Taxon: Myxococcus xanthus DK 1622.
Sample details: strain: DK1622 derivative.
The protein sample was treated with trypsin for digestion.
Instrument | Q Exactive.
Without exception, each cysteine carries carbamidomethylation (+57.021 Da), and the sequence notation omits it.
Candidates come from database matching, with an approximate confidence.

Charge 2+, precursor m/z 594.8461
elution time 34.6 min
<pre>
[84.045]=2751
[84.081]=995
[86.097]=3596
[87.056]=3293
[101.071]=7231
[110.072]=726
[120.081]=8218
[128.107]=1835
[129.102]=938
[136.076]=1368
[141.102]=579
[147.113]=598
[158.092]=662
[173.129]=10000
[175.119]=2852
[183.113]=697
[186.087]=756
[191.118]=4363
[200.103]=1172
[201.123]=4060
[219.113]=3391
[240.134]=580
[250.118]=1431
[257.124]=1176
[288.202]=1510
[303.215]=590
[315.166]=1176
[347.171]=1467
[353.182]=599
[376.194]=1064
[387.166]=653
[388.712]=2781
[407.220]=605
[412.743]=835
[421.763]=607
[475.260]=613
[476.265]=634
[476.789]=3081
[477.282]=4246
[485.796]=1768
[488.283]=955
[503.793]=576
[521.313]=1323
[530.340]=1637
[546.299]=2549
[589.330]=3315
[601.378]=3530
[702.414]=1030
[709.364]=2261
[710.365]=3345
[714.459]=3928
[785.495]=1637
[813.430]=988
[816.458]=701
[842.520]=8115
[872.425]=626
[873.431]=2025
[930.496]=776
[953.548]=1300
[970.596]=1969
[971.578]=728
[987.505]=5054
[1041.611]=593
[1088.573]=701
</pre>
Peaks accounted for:
147.113,y1 +K
303.215,y2 +R
530.340,y4 +NL
601.378,y5 +A
714.459,y6 +L
785.495,y7 +A
842.520,y8 +G
421.763,y8^2
485.796,y9^2 +Q
1041.611,y10 +A
521.313,y10^2
219.113,b2 +FA
347.171,b3 +Q
129.102,y1-H2O
953.548,y9-NH3
477.282,y9-NH3^2
387.166,b4-NH3
191.118,a2
257.124,int. AQG
84.045,Q-NH3 immonium
84.081,K-NH3 immonium
86.097,L/I immonium
87.056,N immonium
101.071,Q immonium
120.081,F immonium
Candidates, best first: {"FAQGALANLRK": "confident, 99%"}
Modified residues: none; Explained intensity: 50%; Backbone bonds with an ion: 9 of 10; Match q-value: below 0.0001; Observed mass: 1187.678 Da; Residues the ladder does not order: N8-L9
Probable second peptide in the scan: VTGGGNITAEIR (2+), giving y1 175.119, b2 201.123, y2 288.202, b4 315.166, y4 488.283, y5 589.330, y6 702.414, y7 816.458, y9 930.496, y11 1088.573